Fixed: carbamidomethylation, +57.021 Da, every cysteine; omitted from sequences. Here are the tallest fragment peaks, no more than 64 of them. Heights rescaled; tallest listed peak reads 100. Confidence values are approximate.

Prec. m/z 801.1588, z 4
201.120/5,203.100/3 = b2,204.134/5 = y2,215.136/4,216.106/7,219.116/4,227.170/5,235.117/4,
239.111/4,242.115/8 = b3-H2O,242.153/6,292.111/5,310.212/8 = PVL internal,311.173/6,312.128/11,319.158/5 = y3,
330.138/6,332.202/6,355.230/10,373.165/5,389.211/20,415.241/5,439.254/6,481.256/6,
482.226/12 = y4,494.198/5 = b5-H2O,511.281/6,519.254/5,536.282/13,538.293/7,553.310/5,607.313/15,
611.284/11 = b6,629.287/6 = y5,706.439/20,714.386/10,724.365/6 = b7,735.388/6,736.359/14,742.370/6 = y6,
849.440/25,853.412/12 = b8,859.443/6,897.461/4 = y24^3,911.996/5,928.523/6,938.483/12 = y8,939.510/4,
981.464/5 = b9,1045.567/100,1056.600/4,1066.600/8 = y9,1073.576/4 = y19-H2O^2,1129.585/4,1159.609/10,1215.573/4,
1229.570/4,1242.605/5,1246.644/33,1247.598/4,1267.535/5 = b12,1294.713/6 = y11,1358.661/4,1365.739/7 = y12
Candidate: TTGDHVLEQGNDLSQQLALDKPVLFYDGK
Estimated confidence: 99%
Formula: C141H221N37O48
Intensity explained: 24%
Cleavages seen: 16 of 28
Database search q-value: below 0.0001
Protein match: Nidogen 1 (nid1a, A0A8C7NN62)
Observed mass: 3200.606 Da
Residues whose order the peaks leave open: G3-H5, G10-D12, L13-L17, L19-D20, P22-V23, G28-K29

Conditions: organism=Oncorhynchus mykiss. Sample conditions: material: posterior intestinal mucosa; treatment: mock exposure (sterile tryptic soya broth); time: 3 days post exposure; extract: FASP tryptic digest. The peptides result from digestion with trypsin. Instrument of acquisition: TripleTOF 5600.